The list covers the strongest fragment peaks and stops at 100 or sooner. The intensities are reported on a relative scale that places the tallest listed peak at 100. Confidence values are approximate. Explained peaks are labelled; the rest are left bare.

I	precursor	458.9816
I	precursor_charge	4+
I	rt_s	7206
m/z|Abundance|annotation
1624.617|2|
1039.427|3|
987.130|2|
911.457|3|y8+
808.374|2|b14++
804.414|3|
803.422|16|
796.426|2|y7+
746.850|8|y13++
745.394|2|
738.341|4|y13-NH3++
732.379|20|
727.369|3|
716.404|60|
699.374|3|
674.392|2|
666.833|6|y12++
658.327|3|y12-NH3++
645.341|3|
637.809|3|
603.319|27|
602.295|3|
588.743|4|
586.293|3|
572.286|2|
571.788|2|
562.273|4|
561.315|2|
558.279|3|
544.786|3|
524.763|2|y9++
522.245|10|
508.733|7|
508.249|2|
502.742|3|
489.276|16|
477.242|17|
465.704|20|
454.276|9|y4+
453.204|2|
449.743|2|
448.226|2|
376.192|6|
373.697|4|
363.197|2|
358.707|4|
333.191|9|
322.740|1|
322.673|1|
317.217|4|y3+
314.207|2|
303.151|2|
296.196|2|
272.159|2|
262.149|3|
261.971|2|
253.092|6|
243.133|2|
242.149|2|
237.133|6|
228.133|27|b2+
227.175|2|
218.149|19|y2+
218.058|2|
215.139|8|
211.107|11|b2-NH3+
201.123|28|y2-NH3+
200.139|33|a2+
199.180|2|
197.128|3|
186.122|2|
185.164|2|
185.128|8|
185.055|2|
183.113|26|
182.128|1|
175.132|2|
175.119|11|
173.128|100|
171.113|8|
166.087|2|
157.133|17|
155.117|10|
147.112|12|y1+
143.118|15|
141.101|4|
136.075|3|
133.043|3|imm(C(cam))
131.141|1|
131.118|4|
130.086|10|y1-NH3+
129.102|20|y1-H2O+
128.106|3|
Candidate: INIC(cam)GLNHDNIDHVAK - confident
Modified residues: carbamidomethylation on C4 | Formula: C77H125N25O25S | Calculated monoisotopic mass: 1831.8999 Da | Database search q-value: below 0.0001 | From protein: Aspartate aminotransferase (TRIADDRAFT_51058, B3SB31)
Looks chimeric with: SILNLNSR (2+), giving 175.119 is y1+, 262.149 is y2+, 314.207 is b3+, 376.192 is y3+, 489.276 is y4+, 603.319 is y5+, 716.404 is y6+

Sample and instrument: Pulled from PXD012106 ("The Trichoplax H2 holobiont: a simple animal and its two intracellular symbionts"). Sample from Trichoplax sp. H2. Experimental condition: material: whole animals. Proteins were subjected to digestion with trypsin. Which instrument and fragmentation? Q Exactive and HCD.